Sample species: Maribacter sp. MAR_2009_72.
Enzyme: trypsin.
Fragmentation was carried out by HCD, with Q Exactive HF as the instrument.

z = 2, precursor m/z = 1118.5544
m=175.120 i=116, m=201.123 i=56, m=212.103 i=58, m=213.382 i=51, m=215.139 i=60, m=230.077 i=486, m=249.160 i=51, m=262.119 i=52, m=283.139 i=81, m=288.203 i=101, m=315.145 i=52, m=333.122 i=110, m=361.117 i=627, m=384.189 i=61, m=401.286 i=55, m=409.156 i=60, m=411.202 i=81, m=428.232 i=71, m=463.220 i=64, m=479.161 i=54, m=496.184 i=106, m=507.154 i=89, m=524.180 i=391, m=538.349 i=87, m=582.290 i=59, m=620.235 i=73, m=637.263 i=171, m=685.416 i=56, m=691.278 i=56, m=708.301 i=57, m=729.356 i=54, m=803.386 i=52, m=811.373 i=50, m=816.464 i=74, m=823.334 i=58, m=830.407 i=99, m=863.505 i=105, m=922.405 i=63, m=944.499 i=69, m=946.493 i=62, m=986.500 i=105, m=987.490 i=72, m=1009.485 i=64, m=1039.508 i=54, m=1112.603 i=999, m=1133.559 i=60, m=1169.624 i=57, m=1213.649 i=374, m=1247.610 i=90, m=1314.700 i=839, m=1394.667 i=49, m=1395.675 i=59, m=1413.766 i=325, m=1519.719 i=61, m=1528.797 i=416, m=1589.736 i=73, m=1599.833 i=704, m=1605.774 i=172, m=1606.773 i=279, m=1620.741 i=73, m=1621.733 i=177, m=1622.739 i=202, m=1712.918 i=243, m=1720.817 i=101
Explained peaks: 175.120 [y1], 201.123 [int. VT], 230.077 [b2], 288.203 [y2], 333.122 [a3], 361.117 [b3], 401.286 [y3], 409.156 [int. NMY], 463.220 [int. YIAD], 496.184 [a4], 507.154 [b4-NH3], 524.180 [b4], 538.349 [y4], 620.235 [b5-NH3], 637.263 [b5], 685.416 [y5], 691.278 [b6-NH3], 708.301 [b6], 816.464 [y6], 823.334 [b7], 922.405 [b8], 1112.603 [y9], 1213.649 [y10], 1314.700 [y11], 1413.766 [y12], 1528.797 [y13], 1599.833 [y14], 1712.918 [y15]
Peptide matches:
- DNMYIADVTTPAQMFHILR [90%]
Chemical formula: C99H154N26O29S2
Precursor mass error: +5.6 ppm
Explained intensity: 70%
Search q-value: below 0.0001
Observed mass: 2235.094 Da